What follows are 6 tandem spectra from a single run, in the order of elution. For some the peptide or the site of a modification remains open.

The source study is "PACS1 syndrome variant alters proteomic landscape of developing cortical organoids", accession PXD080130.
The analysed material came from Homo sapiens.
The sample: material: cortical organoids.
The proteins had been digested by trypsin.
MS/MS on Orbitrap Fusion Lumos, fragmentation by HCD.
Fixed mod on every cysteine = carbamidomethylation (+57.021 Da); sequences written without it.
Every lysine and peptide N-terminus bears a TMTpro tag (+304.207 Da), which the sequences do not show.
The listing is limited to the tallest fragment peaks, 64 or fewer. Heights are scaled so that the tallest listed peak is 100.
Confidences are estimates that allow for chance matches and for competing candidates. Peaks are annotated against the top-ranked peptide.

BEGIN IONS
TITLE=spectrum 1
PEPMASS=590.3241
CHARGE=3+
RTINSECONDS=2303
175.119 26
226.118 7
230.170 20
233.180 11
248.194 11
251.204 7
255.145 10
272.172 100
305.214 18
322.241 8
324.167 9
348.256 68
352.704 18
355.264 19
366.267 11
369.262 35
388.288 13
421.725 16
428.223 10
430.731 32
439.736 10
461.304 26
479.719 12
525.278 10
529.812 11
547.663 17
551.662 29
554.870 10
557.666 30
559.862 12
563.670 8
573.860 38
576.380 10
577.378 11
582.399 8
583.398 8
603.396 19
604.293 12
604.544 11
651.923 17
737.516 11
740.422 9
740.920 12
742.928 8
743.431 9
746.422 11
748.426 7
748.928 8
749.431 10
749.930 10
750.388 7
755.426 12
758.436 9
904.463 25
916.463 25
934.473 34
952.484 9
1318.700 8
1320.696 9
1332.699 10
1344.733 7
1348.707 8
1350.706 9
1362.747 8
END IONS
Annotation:
- y1+, 175.119
- y2-NH3+, 255.145
- y2+, 272.172
- cleaved tag, 305.214
- b1++, 369.262
- y4-H3PO4+, 428.223
- b3++, 461.304
- y5-H3PO4+, 525.278
- p-H3PO4+++, 557.666
- b5++, 573.860
- b1+, 737.516
- y7-H3PO4+, 750.388
- y9-H3PO4+, 934.473
Peptide: KPSPQPSS(+79.97)PR
ID confidence: 95%
Runners-up: KPSPQPS(+79.97)SPR (confidence 5%)
The peaks do not settle the modification site.
Monoisotopic mass: 1767.9530 Da

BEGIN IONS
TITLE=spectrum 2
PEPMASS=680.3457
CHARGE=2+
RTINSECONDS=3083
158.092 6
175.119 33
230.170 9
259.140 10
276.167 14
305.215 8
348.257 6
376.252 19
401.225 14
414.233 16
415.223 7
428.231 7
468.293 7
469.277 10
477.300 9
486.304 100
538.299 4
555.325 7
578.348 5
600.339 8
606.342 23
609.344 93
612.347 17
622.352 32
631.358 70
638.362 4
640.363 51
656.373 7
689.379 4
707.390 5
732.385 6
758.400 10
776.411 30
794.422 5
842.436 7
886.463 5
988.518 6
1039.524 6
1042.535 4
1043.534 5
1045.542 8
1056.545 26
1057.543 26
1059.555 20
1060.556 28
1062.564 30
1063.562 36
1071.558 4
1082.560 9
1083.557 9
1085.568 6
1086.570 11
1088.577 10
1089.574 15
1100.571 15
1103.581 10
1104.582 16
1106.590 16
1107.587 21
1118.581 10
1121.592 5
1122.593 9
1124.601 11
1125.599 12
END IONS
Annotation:
- y1-NH3+, 158.092
- y1+, 175.119
- y2-NH3+, 259.140
- y2+, 276.167
- cleaved tag, 305.215
- a1+, 348.257
- b1+, 376.252
- y4-H2O+, 468.293
- y4-NH3+, 469.277
- b2+, 477.300
- y4+, 486.304
- y5-H3PO4+, 555.325
- a3+, 578.348
- b3+, 606.342
- p-H3PO4++, 631.358
- y6-H3PO4+, 656.373
- b4-H2O+, 689.379
- b4+, 707.390
- b5-H3PO4+, 776.411
- y8-H3PO4+, 886.463
Peptide: ATETS(+79.97)PLTR
ID confidence: 99%
Runners-up: none
Monoisotopic mass: 1358.6768 Da

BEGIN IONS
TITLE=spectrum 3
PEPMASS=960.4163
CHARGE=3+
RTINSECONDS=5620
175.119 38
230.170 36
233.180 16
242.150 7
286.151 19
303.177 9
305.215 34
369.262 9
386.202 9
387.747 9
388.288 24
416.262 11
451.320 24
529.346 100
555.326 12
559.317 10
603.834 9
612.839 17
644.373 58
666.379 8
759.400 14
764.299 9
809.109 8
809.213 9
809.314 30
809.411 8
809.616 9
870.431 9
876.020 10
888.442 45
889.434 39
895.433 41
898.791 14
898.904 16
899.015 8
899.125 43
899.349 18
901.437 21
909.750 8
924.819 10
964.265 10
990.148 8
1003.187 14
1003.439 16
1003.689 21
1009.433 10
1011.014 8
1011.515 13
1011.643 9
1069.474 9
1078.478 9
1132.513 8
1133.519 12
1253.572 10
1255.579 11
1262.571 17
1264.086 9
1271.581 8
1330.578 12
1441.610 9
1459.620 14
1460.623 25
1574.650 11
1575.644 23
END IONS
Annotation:
- y1+, 175.119
- y2-NH3+, 286.151
- y2+, 303.177
- cleaved tag, 305.215
- b1++, 369.262
- y3+, 416.262
- y4+, 529.346
- b5-H3PO4++, 555.326
- b6-H3PO4++, 612.839
- y5+, 644.373
- y6+, 759.400
- y7-H2O+, 870.431
- y7+, 888.442
- y9+, 1132.513
- y9+ M+1, 1133.519
- y11-H3PO4+, 1330.578
- y12-H3PO4+, 1459.620
- y13-H3PO4+, 1574.650
Peptide: KTSS(+79.97)DDES(+79.97)EEDEDDLLQR
ID confidence: 40%
Runners-up: KTS(+79.97)SDDES(+79.97)EEDEDDLLQR (confidence 40%); KT(+79.97)SSDDES(+79.97)EEDEDDLLQR (confidence 20%)
The peaks do not settle the modification site.

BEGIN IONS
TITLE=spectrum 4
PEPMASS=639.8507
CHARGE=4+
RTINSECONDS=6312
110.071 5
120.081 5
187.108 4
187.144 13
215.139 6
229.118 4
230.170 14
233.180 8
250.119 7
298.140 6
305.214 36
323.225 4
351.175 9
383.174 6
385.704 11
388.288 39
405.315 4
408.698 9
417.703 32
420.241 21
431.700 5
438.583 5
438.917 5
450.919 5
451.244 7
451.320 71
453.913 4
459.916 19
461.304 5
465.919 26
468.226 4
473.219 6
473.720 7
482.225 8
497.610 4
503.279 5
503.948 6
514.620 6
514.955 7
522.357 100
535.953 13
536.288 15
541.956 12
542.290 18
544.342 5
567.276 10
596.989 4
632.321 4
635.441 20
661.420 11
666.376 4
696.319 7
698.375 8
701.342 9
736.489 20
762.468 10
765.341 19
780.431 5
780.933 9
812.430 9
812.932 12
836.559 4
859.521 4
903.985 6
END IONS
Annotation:
- cleaved tag, 305.214
- b1+, 420.241
- y1+, 451.320
- b2-CH4SO+, 503.279
- y2+, 522.357
- b2+, 567.276
- b3-CH4SO+, 632.321
- y3+, 635.441
- int. KLD, 661.420
- b3+, 696.319
- b7-H3PO4++, 698.375
- y4+, 736.489
- int. TKLD, 762.468
- b4-H3PO4+, 765.341
- b9-H3PO4++, 812.430
- b9-H3PO4++ M+1, 812.932
- int. PTKLD, 859.521
Peptide: DM(+15.99)ES(+79.97)PTKLDVTLAK
ID confidence: 99%
Runners-up: none
Monoisotopic mass: 2555.3739 Da
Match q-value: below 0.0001

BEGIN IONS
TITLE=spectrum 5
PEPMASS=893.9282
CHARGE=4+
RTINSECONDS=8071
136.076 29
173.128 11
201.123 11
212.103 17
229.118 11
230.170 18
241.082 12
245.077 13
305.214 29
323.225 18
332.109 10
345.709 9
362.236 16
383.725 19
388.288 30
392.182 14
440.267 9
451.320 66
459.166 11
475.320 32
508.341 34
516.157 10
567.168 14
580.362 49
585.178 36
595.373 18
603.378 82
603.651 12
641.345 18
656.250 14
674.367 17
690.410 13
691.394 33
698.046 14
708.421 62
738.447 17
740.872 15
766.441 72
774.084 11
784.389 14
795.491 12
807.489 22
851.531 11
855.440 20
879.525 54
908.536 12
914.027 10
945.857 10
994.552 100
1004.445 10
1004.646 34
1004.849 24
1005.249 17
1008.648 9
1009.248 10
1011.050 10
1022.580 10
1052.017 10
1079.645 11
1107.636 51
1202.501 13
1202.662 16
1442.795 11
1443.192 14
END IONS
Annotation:
- Y immonium, 136.076
- int. LS-CO, 173.128
- int. LS, 201.123
- int. PN, 212.103
- int. ID, 229.118
- int. ED, 245.077
- cleaved tag, 305.214
- y3-H2O++, 345.709
- b1+, 362.236
- int. YID, 392.182
- y1+, 451.320
- int. SPNC, 459.166
- b2+, 475.320
- y2+, 580.362
- b3+, 603.378
- y3-H2O+, 690.410
- y3-NH3+, 691.394
- y3+, 708.421
- a4+, 738.447
- y10++, 740.872
- b4+, 766.441
- y11++, 784.389
- y4+, 807.489
- a5+, 851.531
- b5+, 879.525
- y5+, 908.536
- b6+, 994.552
- y6+, 1022.580
- a7+, 1079.645
- b7+, 1107.636
Peptide: GIQYIDLSSDS(+79.97)EDVVSPNCSNTVQEK
ID confidence: 35%
Runners-up: GIQYIDLSS(+79.97)DSEDVVSPNCSNTVQEK (confidence 25%); GIQYIDLSSDSEDVVS(+79.97)PNCSNTVQEK (confidence 20%); GIQYIDLS(+79.97)SDSEDVVSPNCSNTVQEK (confidence 15%)
The peaks do not settle the modification site.

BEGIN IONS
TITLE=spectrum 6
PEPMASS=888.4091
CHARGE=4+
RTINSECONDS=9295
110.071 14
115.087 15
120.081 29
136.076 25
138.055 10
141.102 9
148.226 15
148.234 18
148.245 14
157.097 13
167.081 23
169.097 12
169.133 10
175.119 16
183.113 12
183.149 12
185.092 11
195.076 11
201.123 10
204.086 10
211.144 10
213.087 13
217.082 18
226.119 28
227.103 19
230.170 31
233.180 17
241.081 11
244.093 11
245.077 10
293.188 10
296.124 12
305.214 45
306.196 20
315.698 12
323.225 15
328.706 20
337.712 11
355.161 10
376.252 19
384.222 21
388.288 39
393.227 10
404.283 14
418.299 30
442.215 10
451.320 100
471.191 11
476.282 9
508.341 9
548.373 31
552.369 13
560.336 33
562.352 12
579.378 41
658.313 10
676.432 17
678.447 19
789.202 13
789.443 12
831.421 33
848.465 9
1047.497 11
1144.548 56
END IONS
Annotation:
- y1+, 175.119
- cleaved tag, 305.214
- b1+, 376.252
- y4+, 476.282
- b3-H3PO4+, 560.336
- b3+, 658.313
- y7+, 831.421
- y9+, 1047.497
- y10+, 1144.548
Peptide: ATT(+79.97)PQLT(+79.97)DVSEDLDQQSLPSEPEETLSR
ID confidence: 25%
Runners-up: ATT(+79.97)PQLTDVS(+79.97)EDLDQQSLPSEPEETLSR (confidence 25%); ATT(+79.97)PQLTDVSEDLDQQS(+79.97)LPSEPEETLSR (confidence 15%); AT(+79.97)TPQLT(+79.97)DVSEDLDQQSLPSEPEETLSR (confidence 5%); something else (confidence 30%)
The peaks do not settle the modification site.